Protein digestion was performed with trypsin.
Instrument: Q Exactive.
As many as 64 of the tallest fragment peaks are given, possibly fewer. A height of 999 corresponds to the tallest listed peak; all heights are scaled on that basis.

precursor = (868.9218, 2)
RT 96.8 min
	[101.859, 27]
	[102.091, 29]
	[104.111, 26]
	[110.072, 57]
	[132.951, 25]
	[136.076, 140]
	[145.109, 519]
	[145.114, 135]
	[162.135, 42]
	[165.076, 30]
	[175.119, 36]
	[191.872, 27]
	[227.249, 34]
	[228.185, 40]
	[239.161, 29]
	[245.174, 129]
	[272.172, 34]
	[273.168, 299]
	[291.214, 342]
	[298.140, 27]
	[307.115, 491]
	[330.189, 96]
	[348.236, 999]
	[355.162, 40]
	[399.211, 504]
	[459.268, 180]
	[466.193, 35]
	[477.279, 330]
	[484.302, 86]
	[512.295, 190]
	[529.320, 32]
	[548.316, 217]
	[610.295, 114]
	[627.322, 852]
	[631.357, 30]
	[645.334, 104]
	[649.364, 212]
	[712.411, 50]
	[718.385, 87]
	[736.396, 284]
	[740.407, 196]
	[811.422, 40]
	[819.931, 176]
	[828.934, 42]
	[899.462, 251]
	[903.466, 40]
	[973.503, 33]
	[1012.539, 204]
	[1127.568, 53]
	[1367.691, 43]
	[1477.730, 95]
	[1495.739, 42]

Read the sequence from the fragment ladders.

The precursor ion at m/z 868.9218 carries charge 2+, so its neutral mass is 1735.829 Da.

y series | from C-terminus | start H2O + H+ (19.018):
y1 291.214: +272.196 = K(+144.10)
y2 348.236: +57.022 = G
y3 477.279: +129.043 = E
y4 548.316: +71.037 = A
y5 649.364: +101.048 = T
y6 736.396: +87.032 = S
y7 899.462: +163.066 = Y
y8 1012.539: +113.077 = L/I
y9 1127.568: +115.029 = D
MH+ - last y ion: 609.27 = an unresolved gap

Start at 1.007 (a proton) and follow the b series from the N-terminus:
b1 273.168: +272.161 = Q with the terminal +144.10
b2 330.189: +57.021 = G

Between the cleavages of b 330.189 and y 1127.568, by the precursor mass: 280.09 = an unresolved gap

These steps get as far as (+144.10)-QG{280.09}DLYSTAEGK(+144.10), leaving the gaps open. Mass does not tell L from I, so L stands for either.

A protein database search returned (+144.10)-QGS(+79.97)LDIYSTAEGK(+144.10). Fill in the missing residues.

S(+79.97)L accounts for the 280.09 gap (calc. 280.082).
Peptide mass: 1735.827 Da (calculated).

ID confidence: secure
Interpreted peaks:
136.076,immonium Y
145.109,tag ion
245.174,a1
273.168,b1
291.214,y1
330.189,b2
348.236,y2
399.211,b3-H3PO4
459.268,y3-H2O
477.279,y3
512.295,b4-H3PO4
548.316,y4
627.322,b5-H3PO4
631.357,y5-H2O
649.364,y5
718.385,y6-H2O
736.396,y6
740.407,b6-H3PO4
819.931,precursor-H3PO4 2+
899.462,y7
903.466,b7-H3PO4
1012.539,y8
1127.568,y9